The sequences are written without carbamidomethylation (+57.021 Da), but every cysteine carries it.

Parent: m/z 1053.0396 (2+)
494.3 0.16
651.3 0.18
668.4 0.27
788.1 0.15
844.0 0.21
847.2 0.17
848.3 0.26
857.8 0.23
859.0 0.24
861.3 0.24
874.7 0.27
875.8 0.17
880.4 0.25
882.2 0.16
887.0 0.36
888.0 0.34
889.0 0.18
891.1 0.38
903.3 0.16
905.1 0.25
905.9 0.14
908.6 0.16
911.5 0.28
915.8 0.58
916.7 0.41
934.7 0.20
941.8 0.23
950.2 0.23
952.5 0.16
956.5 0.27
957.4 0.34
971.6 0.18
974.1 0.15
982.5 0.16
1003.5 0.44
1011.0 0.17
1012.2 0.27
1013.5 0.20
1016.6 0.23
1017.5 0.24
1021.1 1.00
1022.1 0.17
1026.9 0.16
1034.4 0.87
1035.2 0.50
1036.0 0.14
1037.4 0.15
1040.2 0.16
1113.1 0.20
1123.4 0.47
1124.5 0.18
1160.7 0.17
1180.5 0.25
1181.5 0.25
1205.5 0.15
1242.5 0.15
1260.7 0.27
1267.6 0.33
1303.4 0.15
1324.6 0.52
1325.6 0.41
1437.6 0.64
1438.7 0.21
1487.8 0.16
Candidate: LPNPFVIGSGPPGTNYTVM[Oxidation]K, very likely
Chemical formula: C96H149N23O28S; Calculated mass: 2104.0663 Da; Precursor mass error: -0.8 ppm; Share of listed intensity explained: 25%; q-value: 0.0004; Protein match: dihydropyrimidine dehydrogenase (NADP(+)) (KP509_33G019400, A0A8T2QPH4); Protein positions: 54-73; Protein's organism: Ceratopteris richardii
Annotation: 494.3 y4 | 1123.4 y10 | 1180.5 y11 | 1267.6 y12 | 1324.6 y13 | 1437.6 y14 | 891.1 y17++ | 668.4 b6 | 982.5 b10 | 651.3 b6-NH3 | 908.6 b9-NH3 | 1124.5 y10 isotope | 1325.6 y13 isotope | 1438.7 y14 isotope

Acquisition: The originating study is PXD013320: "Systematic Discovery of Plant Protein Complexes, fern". The sample was obtained from Ceratopteris richardii. The sample: run type: fraction series; material: frond extract; extract: native extract, size exclusion chromatography. Digested with trypsin. The instrument in this experiment was Orbitrap Fusion. Fragment masses are of low resolution, good to about 0.5 m/z.